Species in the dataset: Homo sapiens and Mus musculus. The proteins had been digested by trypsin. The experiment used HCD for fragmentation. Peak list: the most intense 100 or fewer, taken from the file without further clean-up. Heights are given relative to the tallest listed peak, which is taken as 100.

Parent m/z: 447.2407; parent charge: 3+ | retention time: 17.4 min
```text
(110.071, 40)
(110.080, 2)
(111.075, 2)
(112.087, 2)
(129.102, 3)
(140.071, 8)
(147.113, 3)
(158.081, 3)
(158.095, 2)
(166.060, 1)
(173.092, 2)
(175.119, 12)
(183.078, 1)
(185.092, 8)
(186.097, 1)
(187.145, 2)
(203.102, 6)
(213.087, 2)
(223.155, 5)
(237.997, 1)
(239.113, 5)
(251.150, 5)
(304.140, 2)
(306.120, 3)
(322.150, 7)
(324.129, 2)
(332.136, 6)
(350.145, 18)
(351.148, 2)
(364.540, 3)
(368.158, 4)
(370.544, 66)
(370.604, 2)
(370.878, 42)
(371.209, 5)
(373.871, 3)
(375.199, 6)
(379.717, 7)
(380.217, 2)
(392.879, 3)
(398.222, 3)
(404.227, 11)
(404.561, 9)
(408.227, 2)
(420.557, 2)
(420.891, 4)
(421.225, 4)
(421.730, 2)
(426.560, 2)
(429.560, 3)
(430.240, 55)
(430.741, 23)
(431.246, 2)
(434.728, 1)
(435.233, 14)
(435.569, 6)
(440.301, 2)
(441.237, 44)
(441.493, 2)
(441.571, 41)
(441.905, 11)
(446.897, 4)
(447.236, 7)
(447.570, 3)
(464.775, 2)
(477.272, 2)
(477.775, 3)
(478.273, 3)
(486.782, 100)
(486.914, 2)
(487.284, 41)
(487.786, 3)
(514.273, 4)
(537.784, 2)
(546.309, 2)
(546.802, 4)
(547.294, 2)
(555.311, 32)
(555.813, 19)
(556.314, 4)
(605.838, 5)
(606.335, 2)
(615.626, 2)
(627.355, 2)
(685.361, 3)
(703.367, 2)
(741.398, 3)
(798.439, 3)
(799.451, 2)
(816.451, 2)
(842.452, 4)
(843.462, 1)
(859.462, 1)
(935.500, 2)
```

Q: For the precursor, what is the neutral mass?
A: 1338.700 Da, the result of (m/z minus 1.00728) times 3.

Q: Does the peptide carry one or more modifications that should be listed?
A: Modifications to report: none.

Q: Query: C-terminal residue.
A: It is arginine (R).

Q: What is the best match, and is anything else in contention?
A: ETHLTNLRAER (prob. 99%)

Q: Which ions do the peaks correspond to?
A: H immonium 110.07; H immonium isotope 111.08; R-NH3 immonium 112.09; y(1) 175.12; a(2) 203.10; b(2)-H2O 213.09; int HL-CO 223.16; int TH 239.11; int HL 251.15; b(3)-H2O 350.15; b(3)-H2O isotope 351.15; b(3) 368.16; y(9)(3+) 370.54; y(9)(3+) isotope 370.88; y(9)(3+) 2nd isotope 371.21; y(3) 375.20; y(6)(2+) 379.72; y(6)(2+) isotope 380.22; y(10)(3+) 404.23; y(10)(3+) isotope 404.56; y(7)(2+) 430.24; y(7)(2+) isotope 430.74; y(7)(2+) 2nd isotope 431.25; precursor-H2O(3+) 441.24; precursor-H2O(3+) isotope 441.57; precursor-H2O(3+) 2nd isotope 441.91; y(8)-H2O(2+) 477.78; y(8)-H2O(2+) isotope 478.27; y(8)(2+) 486.78; y(8)(2+) isotope 487.28; y(8)(2+) 2nd isotope 487.79; y(4)-NH3 514.27; y(9)-H2O(2+) 546.31; y(9)-NH3(2+) 546.80; y(9)(2+) 555.31; y(9)(2+) isotope 555.81; y(9)(2+) 2nd isotope 556.31; y(10)(2+) 605.84; y(10)(2+) isotope 606.34; y(5)-NH3 627.36; y(6)-NH3 741.40; y(7)-NH3 842.45; y(7)-NH3 isotope 843.46